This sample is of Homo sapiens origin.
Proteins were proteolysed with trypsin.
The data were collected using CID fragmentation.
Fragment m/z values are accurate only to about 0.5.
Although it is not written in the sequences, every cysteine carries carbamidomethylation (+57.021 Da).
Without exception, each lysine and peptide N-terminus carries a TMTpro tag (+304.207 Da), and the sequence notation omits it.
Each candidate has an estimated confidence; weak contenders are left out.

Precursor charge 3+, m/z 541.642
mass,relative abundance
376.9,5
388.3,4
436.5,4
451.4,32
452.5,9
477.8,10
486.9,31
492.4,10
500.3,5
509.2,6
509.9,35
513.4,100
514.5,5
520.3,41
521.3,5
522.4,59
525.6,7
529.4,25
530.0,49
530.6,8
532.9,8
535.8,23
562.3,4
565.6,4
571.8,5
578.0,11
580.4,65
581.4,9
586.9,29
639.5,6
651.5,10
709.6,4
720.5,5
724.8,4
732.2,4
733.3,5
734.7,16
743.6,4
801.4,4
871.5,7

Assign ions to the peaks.
451.4 = y(1) | 580.4 = y(2) | 651.5 = y(3) | 376.9 = y(4)++ | 743.6 = b(3) | 871.5 = b(4) | 436.5 = b(4)++ | 486.9 = b(5)++ | 522.4 = b(6)++ | 562.3 = y(2)-H2O | 477.8 = b(5)-H2O++ | 513.4 = b(6)-H2O++ | 578.0 = b(7)-H2O++ | 586.9 = b(7)++ or y(7)-H2O++ | 535.8 = precursor-H2O+++ | 452.5 = y(1) iso1 | 581.4 = y(2) iso1

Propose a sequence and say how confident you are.
QYFQTAEK
Match probability: 99%

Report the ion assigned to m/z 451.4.
What appears at m/z 451.4 is y(1), namely the last residue (K), charge 1+.

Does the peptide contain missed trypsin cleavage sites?
No, none.

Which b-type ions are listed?
b3, b4, b5 and b6.

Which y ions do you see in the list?
y1, y2, y3 and y4.